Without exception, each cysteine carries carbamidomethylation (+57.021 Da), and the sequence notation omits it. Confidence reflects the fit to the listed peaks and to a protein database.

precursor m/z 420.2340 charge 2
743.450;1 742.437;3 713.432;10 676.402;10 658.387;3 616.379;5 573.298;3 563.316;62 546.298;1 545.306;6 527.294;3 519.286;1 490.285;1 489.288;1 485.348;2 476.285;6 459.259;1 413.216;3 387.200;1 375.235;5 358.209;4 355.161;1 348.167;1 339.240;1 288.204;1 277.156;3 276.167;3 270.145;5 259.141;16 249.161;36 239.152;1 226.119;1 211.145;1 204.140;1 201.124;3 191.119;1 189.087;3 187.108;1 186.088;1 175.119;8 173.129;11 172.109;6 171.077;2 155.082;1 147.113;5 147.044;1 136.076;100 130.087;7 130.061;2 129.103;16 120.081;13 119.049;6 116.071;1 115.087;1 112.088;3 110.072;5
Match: YLSTVSR(me)
Est. probability: 80%
Other contenders: anything else (prob. 20%)
Precursor neutral mass: 838.453 Da
Fragment annotation:
136.076,immonium Y
171.077,internal ST-H2O
172.109,y1-NH3
173.129,internal LS-CO
187.108,internal VS
189.087,internal ST
201.124,internal LS
249.161,a2
276.167,y2
277.156,b2
358.209,y3-NH3
375.235,y3
459.259,y4-NH3
476.285,y4
545.306,y5-H2O
546.298,b5-H2O
563.316,y5
658.387,y6-H2O
676.402,y6

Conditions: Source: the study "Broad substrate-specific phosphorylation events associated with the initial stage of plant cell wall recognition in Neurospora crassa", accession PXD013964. The sample analysed here came from Neurospora crassa. The sample: strain: FGSC 2489; genotype: wild type; medium: Vogel's salts, pre-grown on 2% sucrose; treatment: cellobiose; dose: 0.5%; time: 2 minute. The protease used was trypsin. The experiment used Q Exactive as its mass spectrometer.